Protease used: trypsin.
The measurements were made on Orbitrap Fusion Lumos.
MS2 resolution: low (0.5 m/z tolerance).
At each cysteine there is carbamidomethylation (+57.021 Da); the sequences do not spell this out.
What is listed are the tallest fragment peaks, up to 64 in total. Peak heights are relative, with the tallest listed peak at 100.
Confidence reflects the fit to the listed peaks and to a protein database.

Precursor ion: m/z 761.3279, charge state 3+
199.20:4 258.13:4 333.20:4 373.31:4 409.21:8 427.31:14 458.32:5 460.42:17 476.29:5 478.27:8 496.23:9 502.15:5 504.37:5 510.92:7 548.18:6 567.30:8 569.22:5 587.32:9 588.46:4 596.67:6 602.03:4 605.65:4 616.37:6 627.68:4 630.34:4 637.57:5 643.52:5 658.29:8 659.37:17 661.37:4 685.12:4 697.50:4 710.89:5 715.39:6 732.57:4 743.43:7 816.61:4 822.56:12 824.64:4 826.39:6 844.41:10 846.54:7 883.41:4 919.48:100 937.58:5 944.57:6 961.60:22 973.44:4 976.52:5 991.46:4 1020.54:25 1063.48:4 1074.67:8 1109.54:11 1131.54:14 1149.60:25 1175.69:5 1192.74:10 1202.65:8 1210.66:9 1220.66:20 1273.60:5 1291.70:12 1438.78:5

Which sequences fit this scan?
[Gln->pyro-Glu]-QVDTCAGEFAAETPYYYSAR (confident)

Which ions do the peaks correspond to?
333.20 = y3, 409.21 = b4-H2O, 427.31 = b4, 460.42 = y7++, 478.27 = y4-H2O, 496.23 = y4 or b9++, 510.92 = y8++, 567.30 = b11++, 569.22 = b5-H2O, 587.32 = b5, 588.46 = b5 13C, 630.34 = a6, 658.29 = b6, 659.37 = y5, 710.89 = y12-H2O++, 715.39 = b7, 822.56 = y6, 826.39 = b8-H2O, 844.41 = b8, 919.48 = y7, 973.44 = b9-H2O, 991.46 = b9, 1020.54 = y8, 1131.54 = y9-H2O, 1149.60 = y9, 1202.65 = y10-H2O, 1220.66 = y10, 1291.70 = y11, 1438.78 = y12

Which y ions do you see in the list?
y3, y5, y6, y7, y8, y9, y10, y11 and y12.

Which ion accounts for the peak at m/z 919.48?
The peak at m/z 919.48 is y7: the last 7 residues (PYYYSAR), charge 1+.

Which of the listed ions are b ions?
b4, b5, b6, b7, b8, b9 and b11.

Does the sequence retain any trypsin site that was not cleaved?
The peptide contains none.